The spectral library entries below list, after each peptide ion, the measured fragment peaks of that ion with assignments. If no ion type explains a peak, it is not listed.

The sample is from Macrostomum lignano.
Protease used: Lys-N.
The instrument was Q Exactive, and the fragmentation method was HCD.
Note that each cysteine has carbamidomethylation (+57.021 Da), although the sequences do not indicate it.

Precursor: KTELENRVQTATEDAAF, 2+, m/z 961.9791
[
101.072 (11%) "Imm-Q"
120.081 (37%) "Imm-F"
166.087 (29%) "y1"
187.072 (14%) "int. DA"
230.150 (11%) "b2"
231.098 (17%) "int. TE"
237.124 (24%) "y2"
258.109 (16%) "int. DAA"
346.124 (17%) "int. TED"
417.162 (18%) "int. ATED"
600.324 (14%) "b10^2"
635.843 (19%) "b11^2"
686.366 (21%) "b12^2"
741.883 (12%) "b13-18^2"
750.889 (24%) "b13^2"
799.397 (20%) "b14-18^2"
808.402 (100%) "b14^2"
834.915 (23%) "b15-18^2"
843.920 (59%) "b15^2"
870.435 (16%) "b16-18^2"
871.465 (12%) "b7"
879.438 (37%) "b16^2"
970.532 (17%) "b8"
1098.594 (29%) "b9"
1270.678 (23%) "b11"
]
Estimated confidence: 0.99